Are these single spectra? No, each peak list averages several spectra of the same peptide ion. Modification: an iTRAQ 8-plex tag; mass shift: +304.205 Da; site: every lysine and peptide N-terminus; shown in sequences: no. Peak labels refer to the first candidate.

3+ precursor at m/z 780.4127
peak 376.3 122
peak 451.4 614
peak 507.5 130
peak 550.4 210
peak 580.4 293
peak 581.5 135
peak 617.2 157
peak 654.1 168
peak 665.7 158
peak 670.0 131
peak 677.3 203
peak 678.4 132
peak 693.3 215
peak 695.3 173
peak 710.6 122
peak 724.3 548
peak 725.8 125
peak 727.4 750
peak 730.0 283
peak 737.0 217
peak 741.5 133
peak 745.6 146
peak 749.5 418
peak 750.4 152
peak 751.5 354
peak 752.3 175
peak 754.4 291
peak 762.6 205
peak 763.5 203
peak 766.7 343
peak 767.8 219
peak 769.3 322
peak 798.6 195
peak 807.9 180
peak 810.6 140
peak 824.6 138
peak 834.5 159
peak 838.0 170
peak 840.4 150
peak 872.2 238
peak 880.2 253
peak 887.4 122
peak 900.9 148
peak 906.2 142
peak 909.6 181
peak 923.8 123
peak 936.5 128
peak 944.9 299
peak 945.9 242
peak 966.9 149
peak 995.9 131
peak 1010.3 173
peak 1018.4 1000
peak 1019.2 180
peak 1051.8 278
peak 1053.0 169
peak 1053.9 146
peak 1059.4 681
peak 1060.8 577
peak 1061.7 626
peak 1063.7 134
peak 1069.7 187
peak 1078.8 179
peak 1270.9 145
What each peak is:
m/z 451.4: y1 +K
m/z 580.4: y2 +E
m/z 727.4: y3 +F
m/z 840.4: y4 +I
m/z 1069.7: y6 +ND
m/z 665.7: y8 2+ +FI
m/z 766.7: y10 2+ +N[Deamidated]S
m/z 376.3: b1 +A
m/z 677.3: b4 +MGI
m/z 1010.3: b7 +MN[Deamidated]S
m/z 944.9: b14 2+
m/z 741.5: b11-H2O 2+
m/z 581.5: y2 isotope
Sequence: AMGIMN[Deamidated]SFINDIFEK
Confidence in the match: 98%
Mods: deamidation on N6; Molecular formula: C91[13C]14H167N23[15N]2O30S2; Calculated monoisotopic mass: 2338.2163 Da; Matched intensity: 23%; Backbone bonds with an ion: 9 of 14

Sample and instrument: The biological source of the sample is Arabidopsis thaliana. Peptides were fragmented with CID. Expect fragment mass errors of up to 0.5 m/z.